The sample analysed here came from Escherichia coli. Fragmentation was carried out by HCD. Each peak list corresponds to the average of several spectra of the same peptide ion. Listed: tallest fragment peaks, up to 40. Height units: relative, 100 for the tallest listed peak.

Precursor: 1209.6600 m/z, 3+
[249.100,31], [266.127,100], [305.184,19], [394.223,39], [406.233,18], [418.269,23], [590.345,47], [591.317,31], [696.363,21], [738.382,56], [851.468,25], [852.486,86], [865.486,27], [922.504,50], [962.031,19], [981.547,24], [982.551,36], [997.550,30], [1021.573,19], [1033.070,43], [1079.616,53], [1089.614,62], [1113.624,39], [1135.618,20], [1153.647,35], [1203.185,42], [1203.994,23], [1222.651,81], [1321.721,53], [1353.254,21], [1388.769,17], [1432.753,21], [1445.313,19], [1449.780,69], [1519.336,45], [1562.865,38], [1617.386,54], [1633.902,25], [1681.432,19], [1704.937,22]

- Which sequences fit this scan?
  HQKPVPALNQPGGIVEKEAAIQVSNVAIFNATTGK
Confidence: near certain
Close rivals: none

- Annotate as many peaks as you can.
  249.100 is b2-NH3, 266.127 is b2, 305.184 is y3, 394.223 is b3, 406.233 is y4, 590.345 is b5, 591.317 is y6, 738.382 is y7, 851.468 is y8, 922.504 is y9, 962.031 is b18++, 981.547 is y19++, 997.550 is b19++, 1021.573 is y10, 1033.070 is b20++, 1089.614 is b21++, 1113.624 is b10, 1135.618 is y11, 1153.647 is b22++, 1203.185 is b23++, 1203.994 is prec-NH3+++, 1222.651 is y12, 1321.721 is y13, 1353.254 is b26++, 1388.769 is b27++, 1432.753 is y14-NH3, 1445.313 is b28++, 1449.780 is y14, 1519.336 is y30++, 1562.865 is y15, 1617.386 is y32++, 1633.902 is y16, 1681.432 is y33++, 1704.937 is y17

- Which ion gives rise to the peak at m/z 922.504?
  m/z 922.504 is y9: the last 9 residues (AIFNATTGK), charge 1+.